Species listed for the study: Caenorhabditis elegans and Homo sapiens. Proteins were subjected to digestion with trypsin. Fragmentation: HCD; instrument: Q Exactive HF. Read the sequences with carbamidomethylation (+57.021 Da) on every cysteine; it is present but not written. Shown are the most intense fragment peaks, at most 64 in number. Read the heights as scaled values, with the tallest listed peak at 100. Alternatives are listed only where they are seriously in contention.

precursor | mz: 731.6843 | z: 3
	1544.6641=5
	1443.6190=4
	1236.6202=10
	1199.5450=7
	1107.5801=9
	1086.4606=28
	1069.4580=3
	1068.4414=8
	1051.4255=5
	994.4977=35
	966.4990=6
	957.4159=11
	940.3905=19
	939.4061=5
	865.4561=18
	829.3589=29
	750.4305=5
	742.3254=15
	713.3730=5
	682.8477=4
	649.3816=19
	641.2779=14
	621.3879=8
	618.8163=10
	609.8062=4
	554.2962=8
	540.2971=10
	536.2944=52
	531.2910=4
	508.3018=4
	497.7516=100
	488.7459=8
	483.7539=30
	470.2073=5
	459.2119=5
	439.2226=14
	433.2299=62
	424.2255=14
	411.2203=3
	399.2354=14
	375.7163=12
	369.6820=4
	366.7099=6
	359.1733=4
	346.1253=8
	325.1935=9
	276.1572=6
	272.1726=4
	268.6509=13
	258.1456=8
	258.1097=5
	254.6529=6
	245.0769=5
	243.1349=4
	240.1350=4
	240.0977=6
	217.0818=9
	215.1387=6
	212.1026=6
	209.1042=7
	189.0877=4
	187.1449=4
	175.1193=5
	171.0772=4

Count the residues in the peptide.
18 residues in total.

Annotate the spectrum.
276.16 y2
439.22 y3
641.28 y5
742.33 y6
829.36 y7
957.42 y8
1086.46 y9
1199.55 y10
1443.62 y12
1544.66 y13
399.24 b3
536.29 b4
268.65 b4++
649.38 b5
325.19 b5++
750.43 b6
375.72 b6++
865.46 b7
433.23 b7++
994.50 b8
497.75 b8++
1107.58 b9
554.30 b9++
1236.62 b10
618.82 b10++
682.85 b11++
258.15 y2-H2O
939.41 y8-H2O
940.39 y8-NH3
470.21 y8-H2O++
1068.44 y9-H2O
366.71 b6-H2O++
424.23 b7-H2O++
488.75 b8-H2O++
609.81 b10-H2O++
508.30 a4
621.39 a5
966.50 a8
171.08 internal ST-H2O
187.14 internal IT-CO
189.09 internal ST
215.14 internal IT
217.08 internal TD
240.10 internal EQ-H2O
243.13 internal IE
245.08 internal DE
258.11 internal EQ
346.13 internal TDE
459.21 internal ITDE

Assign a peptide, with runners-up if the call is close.
RIEHITDEIEQSTSDYEK [secure]

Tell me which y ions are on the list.
y2, y3, y5, y6, y7, y8, y9, y10, y12 and y13.